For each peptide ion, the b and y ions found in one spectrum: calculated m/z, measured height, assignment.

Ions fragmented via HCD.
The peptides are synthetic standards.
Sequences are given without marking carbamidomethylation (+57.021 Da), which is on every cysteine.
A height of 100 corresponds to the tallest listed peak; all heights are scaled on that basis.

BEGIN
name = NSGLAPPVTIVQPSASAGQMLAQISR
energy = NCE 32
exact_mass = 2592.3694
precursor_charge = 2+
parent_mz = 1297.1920
175.12		3 [y1]
202.08		9 [b2]
259.10		10 [b3]
262.15		5 [y2]
372.19		9 [b4]
375.24		1 [y3]
443.22		7 [b5]
503.29		3 [y4]
540.28		3 [b6]
574.33		5 [y5]
687.41		3 [y6]
818.46		1 [y7]
837.45		3 [b9]
1003.54		5 [y9]
1049.60		1 [b11]
1074.57		1 [y10]
1076.08		100 [y21^2]
1161.60		8 [y11]
1177.66		3 [b12]
1232.64		1 [y12]
1319.67		3 [y13]
1416.73		50 [y14]
1544.78		15 [y15]
1643.85		14 [y16]
1756.94		3 [y17]
1857.99		3 [y18]
END

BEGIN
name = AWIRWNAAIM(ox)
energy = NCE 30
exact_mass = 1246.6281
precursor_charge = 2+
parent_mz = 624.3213
166.05		100 [y1]
258.12		8 [b2]
279.14		44 [y2]
350.17		4 [y3]
414.22		3 [b6^2]
421.21		3 [y4]
449.74		8 [b7^2]
485.26		3 [b8^2]
527.31		6 [b4]
713.39		5 [b5]
827.43		7 [b6]
877.43		2 [y7]
898.47		18 [b7]
969.51		60 [b8]
990.52		6 [y8]
1082.59		33 [b9]
END

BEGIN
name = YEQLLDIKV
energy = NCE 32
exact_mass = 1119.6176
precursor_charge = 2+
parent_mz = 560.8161
118.09		7 [y1]
246.18		100 [y2]
293.11		80 [b2]
294.19		3 [y5^2]
359.27		62 [y3]
414.76		3 [y7^2]
421.17		72 [b3]
474.29		48 [y4]
534.26		18 [b4]
587.38		48 [y5]
647.34		6 [b5]
700.46		53 [y6]
762.37		13 [b6]
828.52		65 [y7]
875.45		2 [b7]
957.56		34 [y8]
END

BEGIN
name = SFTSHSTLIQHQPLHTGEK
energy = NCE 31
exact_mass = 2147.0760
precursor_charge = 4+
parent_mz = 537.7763
147.11		15 [y1]
235.11		26 [b2]
286.15		4 [y5^2]
333.18		7 [y3]
336.16		3 [b3]
391.21		12 [y7^2]
392.20		3 [y10^3]
429.90		2 [y11^3]
434.22		19 [y4]
523.77		31 [y9^2]
571.28		16 [y5]
572.29		3 [b15^3]
575.97		44 [y15^3]
587.80		7 [y10^2]
604.98		27 [y16^3]
638.67		100 [y17^3]
644.34		15 [y11^2]
668.00		3 [b18^3]
684.34		16 [b12^2]
687.69		19 [y18^3]
700.89		7 [y12^2]
748.33		3 [b7]
751.41		14 [y13^2]
781.42		85 [y7]
789.41		3 [b14^2]
794.93		32 [y14^2]
861.41		16 [b8]
863.46		12 [y15^2]
909.48		4 [y8]
974.49		4 [b9]
1046.54		8 [y9]
END